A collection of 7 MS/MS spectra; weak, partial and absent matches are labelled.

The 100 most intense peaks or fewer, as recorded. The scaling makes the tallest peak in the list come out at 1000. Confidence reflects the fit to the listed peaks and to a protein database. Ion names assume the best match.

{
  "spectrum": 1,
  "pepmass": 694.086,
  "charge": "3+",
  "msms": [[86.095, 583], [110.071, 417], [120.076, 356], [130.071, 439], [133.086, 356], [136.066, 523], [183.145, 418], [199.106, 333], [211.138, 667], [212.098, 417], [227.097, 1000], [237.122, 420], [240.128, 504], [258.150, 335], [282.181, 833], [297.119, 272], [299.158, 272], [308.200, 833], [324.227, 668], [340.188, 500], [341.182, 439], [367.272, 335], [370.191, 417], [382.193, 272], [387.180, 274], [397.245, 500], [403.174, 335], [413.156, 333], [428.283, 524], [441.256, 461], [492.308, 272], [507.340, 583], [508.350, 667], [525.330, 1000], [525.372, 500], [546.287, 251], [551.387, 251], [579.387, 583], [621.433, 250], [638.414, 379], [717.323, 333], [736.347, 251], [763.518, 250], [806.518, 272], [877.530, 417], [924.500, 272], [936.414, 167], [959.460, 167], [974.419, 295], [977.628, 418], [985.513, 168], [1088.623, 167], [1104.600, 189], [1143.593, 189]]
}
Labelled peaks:
y4	428.283
y5	525.330
y6	638.414
b3	282.181
b5	508.350
b6	579.387
b8	763.518
y10-H2O	1088.623
a6	551.387
int. PLI	324.227
int. PEI	340.188
int. PLILAL	621.433
imm L/I	86.095
Proposed peptides:
1. APLILALANPEPEILPPLAK	90%
Modifications: none | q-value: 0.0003 | Stretches of unproven order: A1-L3, L7-A8, N9-I14, P17-K20

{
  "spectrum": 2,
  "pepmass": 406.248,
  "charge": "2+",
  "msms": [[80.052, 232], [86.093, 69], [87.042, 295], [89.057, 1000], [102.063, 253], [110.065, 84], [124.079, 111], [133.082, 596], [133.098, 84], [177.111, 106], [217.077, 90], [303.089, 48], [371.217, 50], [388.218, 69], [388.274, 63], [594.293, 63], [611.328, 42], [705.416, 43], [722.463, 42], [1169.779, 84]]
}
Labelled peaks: nothing assigned
Proposed peptides: not identified

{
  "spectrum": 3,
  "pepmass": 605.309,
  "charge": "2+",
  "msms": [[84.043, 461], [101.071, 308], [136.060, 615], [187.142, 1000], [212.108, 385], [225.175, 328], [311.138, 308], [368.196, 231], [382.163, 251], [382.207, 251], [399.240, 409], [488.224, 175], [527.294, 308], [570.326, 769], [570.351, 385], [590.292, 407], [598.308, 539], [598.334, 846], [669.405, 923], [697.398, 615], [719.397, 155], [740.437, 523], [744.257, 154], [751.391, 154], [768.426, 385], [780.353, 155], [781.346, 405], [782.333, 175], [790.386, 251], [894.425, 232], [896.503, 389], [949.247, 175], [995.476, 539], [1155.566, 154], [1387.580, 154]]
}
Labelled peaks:
y7	781.346
y8	894.425
y9	995.476
a2	187.142
imm E-H2O	84.043
Proposed peptides:
1. TLTLGENYGNK	85%
Modifications: none | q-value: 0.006 | Stretches of unproven order: T1-L2, G5-K11

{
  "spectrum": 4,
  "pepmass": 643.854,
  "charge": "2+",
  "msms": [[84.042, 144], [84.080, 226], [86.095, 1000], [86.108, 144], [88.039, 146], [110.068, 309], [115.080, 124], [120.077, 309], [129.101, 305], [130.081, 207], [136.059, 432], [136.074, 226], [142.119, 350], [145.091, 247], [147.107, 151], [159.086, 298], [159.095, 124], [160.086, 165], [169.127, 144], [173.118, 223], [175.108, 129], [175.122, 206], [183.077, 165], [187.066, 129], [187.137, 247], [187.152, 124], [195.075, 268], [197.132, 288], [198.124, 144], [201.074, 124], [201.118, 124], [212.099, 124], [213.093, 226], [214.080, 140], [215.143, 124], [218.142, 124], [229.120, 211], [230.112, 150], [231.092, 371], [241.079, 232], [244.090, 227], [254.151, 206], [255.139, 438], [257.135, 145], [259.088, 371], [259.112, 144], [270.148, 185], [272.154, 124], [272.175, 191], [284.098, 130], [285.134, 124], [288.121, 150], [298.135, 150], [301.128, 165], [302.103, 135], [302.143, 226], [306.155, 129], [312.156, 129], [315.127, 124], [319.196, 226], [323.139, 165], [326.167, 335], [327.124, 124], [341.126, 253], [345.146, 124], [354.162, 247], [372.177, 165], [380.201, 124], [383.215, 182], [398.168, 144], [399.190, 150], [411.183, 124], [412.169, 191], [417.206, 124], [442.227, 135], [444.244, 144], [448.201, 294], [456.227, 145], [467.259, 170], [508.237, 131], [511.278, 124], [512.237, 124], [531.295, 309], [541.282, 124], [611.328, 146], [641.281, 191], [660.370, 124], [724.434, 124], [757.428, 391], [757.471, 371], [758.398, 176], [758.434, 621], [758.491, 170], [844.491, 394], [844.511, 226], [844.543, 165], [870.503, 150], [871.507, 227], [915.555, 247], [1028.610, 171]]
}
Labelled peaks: nothing assigned
Proposed peptides: no reliable match

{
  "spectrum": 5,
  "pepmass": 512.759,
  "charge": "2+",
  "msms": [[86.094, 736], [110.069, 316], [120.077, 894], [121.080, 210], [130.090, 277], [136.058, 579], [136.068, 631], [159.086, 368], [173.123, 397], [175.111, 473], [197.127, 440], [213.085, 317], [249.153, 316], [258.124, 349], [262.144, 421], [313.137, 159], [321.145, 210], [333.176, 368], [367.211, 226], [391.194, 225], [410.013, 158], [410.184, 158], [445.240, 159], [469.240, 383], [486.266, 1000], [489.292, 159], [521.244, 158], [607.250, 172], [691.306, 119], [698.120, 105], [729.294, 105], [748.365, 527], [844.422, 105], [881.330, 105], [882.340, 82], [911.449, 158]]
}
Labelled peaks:
y2	262.144
y3	333.176
y7	748.365
imm L/I	86.094
Proposed peptides:
1. IYGTAWADK	50%

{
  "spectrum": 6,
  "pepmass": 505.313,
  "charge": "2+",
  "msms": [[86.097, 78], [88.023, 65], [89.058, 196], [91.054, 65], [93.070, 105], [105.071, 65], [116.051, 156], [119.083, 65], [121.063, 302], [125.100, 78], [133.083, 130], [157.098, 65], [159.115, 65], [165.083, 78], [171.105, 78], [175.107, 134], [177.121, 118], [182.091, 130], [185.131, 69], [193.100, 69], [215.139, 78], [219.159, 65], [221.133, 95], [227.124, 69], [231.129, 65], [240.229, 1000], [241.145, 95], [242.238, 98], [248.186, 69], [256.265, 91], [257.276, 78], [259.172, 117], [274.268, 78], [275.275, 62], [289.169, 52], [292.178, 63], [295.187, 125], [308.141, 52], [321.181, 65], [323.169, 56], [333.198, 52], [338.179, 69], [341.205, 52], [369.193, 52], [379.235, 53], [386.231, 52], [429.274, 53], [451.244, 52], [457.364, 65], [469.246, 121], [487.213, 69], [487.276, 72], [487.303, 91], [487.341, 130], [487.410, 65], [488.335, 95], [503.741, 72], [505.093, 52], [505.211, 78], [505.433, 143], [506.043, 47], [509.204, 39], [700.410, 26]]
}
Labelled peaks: nothing assigned
Proposed peptides: not identified

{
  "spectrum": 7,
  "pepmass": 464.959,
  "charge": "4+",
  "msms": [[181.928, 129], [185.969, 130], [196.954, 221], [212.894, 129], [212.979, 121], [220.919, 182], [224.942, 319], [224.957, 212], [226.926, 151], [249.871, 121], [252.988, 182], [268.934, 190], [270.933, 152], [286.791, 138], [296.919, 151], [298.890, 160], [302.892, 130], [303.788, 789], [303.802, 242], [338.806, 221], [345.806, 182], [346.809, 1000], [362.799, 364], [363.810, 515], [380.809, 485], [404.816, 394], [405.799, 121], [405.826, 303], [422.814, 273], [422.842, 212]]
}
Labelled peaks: nothing assigned
Proposed peptides: unassigned

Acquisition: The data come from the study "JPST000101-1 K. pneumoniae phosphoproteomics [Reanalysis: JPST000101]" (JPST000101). Origin (species): Klebsiella pneumoniae. Phosphoproteomics of bacteria using a phosphopeptide enrichment protocol designed to identify over 1000 phosphopeptides from a single bacterial sample, used to define serine/threonine phosphorylation motifs. The proteins had been digested by trypsin. Acquired on TripleTOF 5600.